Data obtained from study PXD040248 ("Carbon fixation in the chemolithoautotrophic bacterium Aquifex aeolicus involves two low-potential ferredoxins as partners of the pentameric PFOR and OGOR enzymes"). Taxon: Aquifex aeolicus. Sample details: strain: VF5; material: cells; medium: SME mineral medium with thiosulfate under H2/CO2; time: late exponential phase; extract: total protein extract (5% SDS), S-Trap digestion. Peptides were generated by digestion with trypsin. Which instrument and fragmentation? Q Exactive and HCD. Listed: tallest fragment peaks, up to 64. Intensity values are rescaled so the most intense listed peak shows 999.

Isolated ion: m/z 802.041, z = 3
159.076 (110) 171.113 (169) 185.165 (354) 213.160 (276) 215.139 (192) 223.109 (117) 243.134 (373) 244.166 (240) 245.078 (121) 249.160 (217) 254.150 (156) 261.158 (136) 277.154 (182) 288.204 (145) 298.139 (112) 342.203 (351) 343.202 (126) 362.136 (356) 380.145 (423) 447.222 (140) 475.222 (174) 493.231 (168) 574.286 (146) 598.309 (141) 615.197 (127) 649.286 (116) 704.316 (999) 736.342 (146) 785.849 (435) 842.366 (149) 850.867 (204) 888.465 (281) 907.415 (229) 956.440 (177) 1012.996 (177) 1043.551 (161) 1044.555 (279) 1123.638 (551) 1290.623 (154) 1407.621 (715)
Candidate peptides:
1) ESYLVIEYPNEEEEEKFEK [0.60]
2) something unlisted [0.40]
Neutral mass: 2403.101 Da
Fragment assignments:
- 342.203: internal-VIE
- 362.136: b_3-H2O
- 380.145: b_3
- 475.222: b_4-H2O
- 493.231: b_4
- 574.286: b_5-H2O
- 704.316: y_11^2
- 785.849: y_12^2
- 956.440: y_15^2
- 1012.996: y_16^2
- 1407.621: y_11